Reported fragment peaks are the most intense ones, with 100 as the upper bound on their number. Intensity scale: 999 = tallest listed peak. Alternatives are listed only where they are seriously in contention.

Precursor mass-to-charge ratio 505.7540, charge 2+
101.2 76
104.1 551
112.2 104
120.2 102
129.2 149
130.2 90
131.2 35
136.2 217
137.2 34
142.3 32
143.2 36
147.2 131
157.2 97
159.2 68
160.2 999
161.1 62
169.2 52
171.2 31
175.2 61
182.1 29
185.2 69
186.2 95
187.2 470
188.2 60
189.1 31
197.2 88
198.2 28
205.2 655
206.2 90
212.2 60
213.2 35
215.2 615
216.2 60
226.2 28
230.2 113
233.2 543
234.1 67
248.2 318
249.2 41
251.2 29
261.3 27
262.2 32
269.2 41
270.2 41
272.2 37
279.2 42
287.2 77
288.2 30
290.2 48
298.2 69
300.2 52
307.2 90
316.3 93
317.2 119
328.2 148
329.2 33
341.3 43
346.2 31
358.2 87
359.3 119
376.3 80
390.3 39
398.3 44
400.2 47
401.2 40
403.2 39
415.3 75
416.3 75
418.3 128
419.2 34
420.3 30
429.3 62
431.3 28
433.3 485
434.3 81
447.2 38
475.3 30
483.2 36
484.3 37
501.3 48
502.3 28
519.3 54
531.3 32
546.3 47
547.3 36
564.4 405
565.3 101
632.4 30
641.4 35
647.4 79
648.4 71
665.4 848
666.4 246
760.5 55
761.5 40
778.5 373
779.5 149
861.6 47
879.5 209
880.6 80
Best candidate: MTITMGQTK
Est. probability: 99%
Modifications: none
Formula: C41H75N11O14S2
Precursor mass error: -0.2 ppm
Protein: Larval-specific very high density lipoprotein precursor (726182, A0A7M6UWP8)
Species: Apis mellifera
Order taken from the database: none
Peak assignments:
y6: 665.4
a2: 205.2
b2-H2O: 215.2
b2: 233.2
y4: 433.3
y5: 564.4
y7: 778.5
y2: 248.2
y6 isotope: 666.4
y8: 879.5
y1-H2O: 129.2
y7 isotope: 779.5
b3-H2O: 328.2
y1: 147.2
y3-NH3: 359.3
y2-H2O: 230.2
y5 isotope: 565.3
y3-H2O: 358.2
y4 isotope: 434.3
y8 isotope: 880.6
y3: 376.3
y6-H2O: 647.4
y4-NH3: 416.3
y4-H2O: 415.3
b4-H2O: 429.3
y7-H2O: 760.5
y8-H2O: 861.6
y5-H2O: 546.3
b4: 447.2
b3: 346.2

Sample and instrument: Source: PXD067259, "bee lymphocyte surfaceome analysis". The sample material stems from Apis mellifera. Recorded for this sample: material: hemocytes; extract: cell-surface tryptic shaving peptides. Proteins were proteolysed with trypsin. Precursors were fragmented using HCD; instrument: Orbitrap Exploris 240. Low-resolution MS/MS; allow 0.5 m/z on fragment masses.